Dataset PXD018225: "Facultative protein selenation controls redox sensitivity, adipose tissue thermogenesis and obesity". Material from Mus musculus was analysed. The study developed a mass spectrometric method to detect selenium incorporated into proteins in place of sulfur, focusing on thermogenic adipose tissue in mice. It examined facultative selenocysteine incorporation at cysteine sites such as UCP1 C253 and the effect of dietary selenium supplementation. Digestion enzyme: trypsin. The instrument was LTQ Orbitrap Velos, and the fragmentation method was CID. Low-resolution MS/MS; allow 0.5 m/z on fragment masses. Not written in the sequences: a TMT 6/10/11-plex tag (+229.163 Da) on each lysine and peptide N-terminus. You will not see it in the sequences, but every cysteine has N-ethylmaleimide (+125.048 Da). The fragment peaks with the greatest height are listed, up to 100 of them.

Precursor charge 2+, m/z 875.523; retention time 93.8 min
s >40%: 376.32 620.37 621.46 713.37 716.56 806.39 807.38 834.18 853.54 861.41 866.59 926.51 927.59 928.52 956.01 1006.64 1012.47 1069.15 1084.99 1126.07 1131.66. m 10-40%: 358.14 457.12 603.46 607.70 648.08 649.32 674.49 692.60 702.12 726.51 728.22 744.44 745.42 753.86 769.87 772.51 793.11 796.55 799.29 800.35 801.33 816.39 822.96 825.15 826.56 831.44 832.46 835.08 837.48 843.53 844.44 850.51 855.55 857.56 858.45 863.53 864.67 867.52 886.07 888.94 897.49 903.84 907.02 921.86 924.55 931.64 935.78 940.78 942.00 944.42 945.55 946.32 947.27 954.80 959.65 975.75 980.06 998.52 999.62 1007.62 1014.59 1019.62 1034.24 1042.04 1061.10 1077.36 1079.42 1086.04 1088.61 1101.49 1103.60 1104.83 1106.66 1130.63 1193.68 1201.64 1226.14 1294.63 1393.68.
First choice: QVTSVSIWPFK, 0.99
Bonds covered: 7 of 10 | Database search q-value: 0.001 | Residues whose order the peaks leave open: T3-V5, P9-F10
Labelled peaks:
- 620.37: y3
- 806.39: y4
- 376.32: y1
- 1006.64: y6
- 866.59: parent-H2O++
- 944.42: b7
- 831.44: b6
- 744.44: b5
- 1130.63: b8
- 358.14: b1
- 457.12: b2
- 1088.61: y7-NH3